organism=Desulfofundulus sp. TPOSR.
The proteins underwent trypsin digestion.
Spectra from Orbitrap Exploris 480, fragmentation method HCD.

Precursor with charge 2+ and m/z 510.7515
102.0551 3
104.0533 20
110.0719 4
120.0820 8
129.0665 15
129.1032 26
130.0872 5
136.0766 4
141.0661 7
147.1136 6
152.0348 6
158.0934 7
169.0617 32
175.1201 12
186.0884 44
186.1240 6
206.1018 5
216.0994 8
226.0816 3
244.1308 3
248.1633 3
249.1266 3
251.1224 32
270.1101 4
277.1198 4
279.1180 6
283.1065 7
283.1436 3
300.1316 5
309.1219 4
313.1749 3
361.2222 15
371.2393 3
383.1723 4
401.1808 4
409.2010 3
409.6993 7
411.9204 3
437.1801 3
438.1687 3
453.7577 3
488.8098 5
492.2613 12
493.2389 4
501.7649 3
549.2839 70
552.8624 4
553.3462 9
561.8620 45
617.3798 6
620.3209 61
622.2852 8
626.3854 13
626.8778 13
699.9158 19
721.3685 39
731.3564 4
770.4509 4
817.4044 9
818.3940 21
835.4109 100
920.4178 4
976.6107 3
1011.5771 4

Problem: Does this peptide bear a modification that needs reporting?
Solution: No, none.

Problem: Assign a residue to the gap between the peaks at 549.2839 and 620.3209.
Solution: The spacing comes out at 71.0370. That corresponds to alanine (A), residue mass 71.0371.

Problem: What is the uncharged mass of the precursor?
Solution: By the relation M = (m/z − 1.00728) × 2, M is 1019.488 Da.

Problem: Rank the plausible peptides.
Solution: GQNTAGMSVR
Assignment confidence: very high

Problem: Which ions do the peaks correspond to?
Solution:
- 104.05: immonium M
- 129.07: int. AG
- 158.09: a2
- 169.06: b2-NH3
- 175.12: y1
- 186.09: b2
- 216.10: int. NT
- 283.11: b3-NH3
- 300.13: b3
- 361.22: y3
- 383.17: b4-H2O
- 401.18: b4
- 409.20: y8-H2O++
- 409.70: y8-NH3++
- 492.26: y4
- 549.28: y5
- 620.32: y6
- 721.37: y7
- 817.40: y8-H2O
- 818.39: y8-NH3
- 835.41: y8

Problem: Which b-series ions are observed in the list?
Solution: b2, b3 and b4.

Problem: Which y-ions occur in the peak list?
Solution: y1, y3, y4, y5, y6, y7 and y8.

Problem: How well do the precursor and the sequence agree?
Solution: The m/z should be 510.7482 in theory, so the error is +6.5 ppm.

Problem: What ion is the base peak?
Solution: m/z 835.4109 is labelled y8, which refers to the last 8 residues (NTAGMSVR), charge 1+.